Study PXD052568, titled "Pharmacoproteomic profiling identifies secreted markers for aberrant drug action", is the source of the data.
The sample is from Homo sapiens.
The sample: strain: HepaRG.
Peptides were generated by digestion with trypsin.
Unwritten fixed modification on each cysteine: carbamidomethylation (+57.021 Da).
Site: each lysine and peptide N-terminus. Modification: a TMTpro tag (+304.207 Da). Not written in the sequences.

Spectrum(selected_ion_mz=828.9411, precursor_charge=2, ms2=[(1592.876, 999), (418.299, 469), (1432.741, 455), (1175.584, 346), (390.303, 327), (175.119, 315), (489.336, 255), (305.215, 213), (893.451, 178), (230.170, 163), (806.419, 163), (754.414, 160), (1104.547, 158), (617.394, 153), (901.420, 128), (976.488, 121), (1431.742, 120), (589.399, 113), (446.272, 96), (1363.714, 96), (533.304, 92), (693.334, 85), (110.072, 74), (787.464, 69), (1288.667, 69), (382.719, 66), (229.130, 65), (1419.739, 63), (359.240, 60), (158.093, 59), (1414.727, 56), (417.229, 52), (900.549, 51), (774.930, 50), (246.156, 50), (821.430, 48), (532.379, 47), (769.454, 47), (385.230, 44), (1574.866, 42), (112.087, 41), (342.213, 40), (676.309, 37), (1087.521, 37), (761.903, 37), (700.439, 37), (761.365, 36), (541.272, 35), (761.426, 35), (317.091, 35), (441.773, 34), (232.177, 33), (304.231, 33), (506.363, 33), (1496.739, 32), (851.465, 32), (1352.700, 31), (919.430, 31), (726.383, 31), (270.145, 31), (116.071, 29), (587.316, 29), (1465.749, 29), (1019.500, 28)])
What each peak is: [(175.119, "y1"), (246.156, "y2"), (359.240, "y3"), (446.272, "y4"), (533.304, "y5"), (693.334, "y6"), (806.419, "y7"), (893.451, "y8"), (418.299, "b1"), (489.336, "b2"), (617.394, "b3"), (851.465, "b5"), (158.093, "y1-NH3"), (229.130, "y2-NH3"), (342.213, "y3-NH3"), (676.309, "y6-NH3"), (976.488, "y9-CH4SO"), (1104.547, "y10-CH4SO"), (1175.584, "y11-CH4SO"), (787.464, "b5-CH4SO"), (900.549, "b6-CH4SO"), (390.303, "a1"), (589.399, "a3"), (112.087, "immonium R-NH3"), (305.215, "cleaved tag")]
Hits:
#1 LAQM(+15.99)SICSSLAR [almost certain]
Molecular formula: C62[13C]7H122N18[15N]2O22S2
Error: +1.0 ppm
Backbone bonds with an ion: 11 of 11
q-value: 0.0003
Protein match: 3'(2'),5'-bisphosphate nucleotidase 1 (BPNT1, O95861)
Position in protein: 53-64
Taxon: Homo sapiens